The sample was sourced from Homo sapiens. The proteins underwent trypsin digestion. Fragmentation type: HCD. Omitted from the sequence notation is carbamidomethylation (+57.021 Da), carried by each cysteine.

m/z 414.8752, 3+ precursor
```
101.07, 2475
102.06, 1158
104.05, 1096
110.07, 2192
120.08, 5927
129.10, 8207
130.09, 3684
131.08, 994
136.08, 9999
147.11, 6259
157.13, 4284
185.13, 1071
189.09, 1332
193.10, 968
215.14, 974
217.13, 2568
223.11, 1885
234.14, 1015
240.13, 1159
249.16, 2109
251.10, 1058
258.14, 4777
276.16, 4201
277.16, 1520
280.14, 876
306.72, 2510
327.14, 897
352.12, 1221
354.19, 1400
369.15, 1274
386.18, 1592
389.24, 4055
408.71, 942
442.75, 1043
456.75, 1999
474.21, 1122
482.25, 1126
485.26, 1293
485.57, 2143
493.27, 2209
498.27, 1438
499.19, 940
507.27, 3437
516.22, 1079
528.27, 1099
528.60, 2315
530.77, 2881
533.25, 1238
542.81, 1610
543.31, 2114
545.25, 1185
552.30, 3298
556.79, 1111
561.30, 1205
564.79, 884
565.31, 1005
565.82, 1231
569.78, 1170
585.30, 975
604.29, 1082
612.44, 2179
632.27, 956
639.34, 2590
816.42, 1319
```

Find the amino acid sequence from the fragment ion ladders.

For the precursor at m/z 414.8752 in charge state 3+, the neutral mass is 1241.604 Da.

With water plus a proton (19.018) as the starting point, the y ladder from the C-terminus reads:
y1 147.11: +128.09 = K
y2 276.16: +129.05 = E
y3 389.24: +113.08 = L/I
y4 552.30: +163.06 = Y
y5 639.34: +87.04 = S
Between the last y ion and the whole peptide (MH+): 603.27 = a gap of unknown composition

b series | from N-terminus | start H+ (1.007):
b ion 386.18: +385.17 = a gap of unknown composition
b ion 533.25: +147.07 = F
b ion 604.29: +71.04 = A

Partial sequence: <gap 385.17>FASYLEK. I and L are not distinguished.

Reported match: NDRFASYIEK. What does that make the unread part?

- NDR: calculated 385.171, observed 385.17
Calculated mass 1241.604 Da; observed 1241.604 Da.

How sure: firm
Peak annotations: 136.08 is Y immonium, 129.10 is y1-H2O, 147.11 is y1, 120.08 is F immonium, 258.14 is y2-H2O, 276.16 is y2, 389.24 is y3, 130.09 is y1-NH3, 507.27 is y8++, 552.30 is y4, 639.34 is y5, 249.16 is YI-CO internal, 223.11 is SY-CO internal, 386.18 is b3, 277.16 is YI internal, 498.27 is y8-H2O++, 369.15 is b3-NH3, 533.25 is b4, 102.06 is E immonium, 604.29 is b5, 516.22 is b4-NH3, 251.10 is SY internal, 564.79 is y9++